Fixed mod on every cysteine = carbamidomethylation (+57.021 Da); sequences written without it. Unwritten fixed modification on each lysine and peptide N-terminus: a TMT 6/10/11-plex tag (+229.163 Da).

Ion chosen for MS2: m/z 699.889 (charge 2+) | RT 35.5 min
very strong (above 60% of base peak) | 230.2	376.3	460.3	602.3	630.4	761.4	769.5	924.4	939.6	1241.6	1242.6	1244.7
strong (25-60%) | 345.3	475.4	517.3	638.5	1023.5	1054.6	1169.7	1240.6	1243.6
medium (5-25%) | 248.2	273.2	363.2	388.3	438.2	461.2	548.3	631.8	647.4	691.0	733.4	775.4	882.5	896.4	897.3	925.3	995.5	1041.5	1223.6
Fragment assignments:
m/z 376.3: y1
m/z 475.4: y2
m/z 638.5: y3
m/z 769.5: y4
m/z 882.5: y5
m/z 939.6: y6
m/z 1054.6: y7
m/z 345.3: b1
m/z 460.3: b2
m/z 517.3: b3
m/z 630.4: b4
m/z 761.4: b5
m/z 924.4: b6
m/z 1023.5: b7
m/z 733.4: a5
m/z 896.4: a6
m/z 995.5: a7
m/z 691.0: p-H2O++
m/z 461.2: b2 M+1
m/z 925.3: b6 M+1
Sequences that fit:
1. DDGLMYVK - 0.99
Molecular formula: C57[13C]8H105N11[15N]2O18S | Monoisotopic mass: 1397.7630 Da | Matched intensity: 61% | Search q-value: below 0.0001 | Organism: Mus musculus | Measured neutral mass: 1397.763 Da | Order not fixed by the main ion series: none

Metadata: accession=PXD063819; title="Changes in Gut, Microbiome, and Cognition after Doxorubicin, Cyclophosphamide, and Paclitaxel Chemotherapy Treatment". The sample was prepared from Mus musculus. Digestion enzyme: trypsin. Instrument of acquisition: Orbitrap Eclipse. The fragment scans are low resolution (about ±0.5 m/z).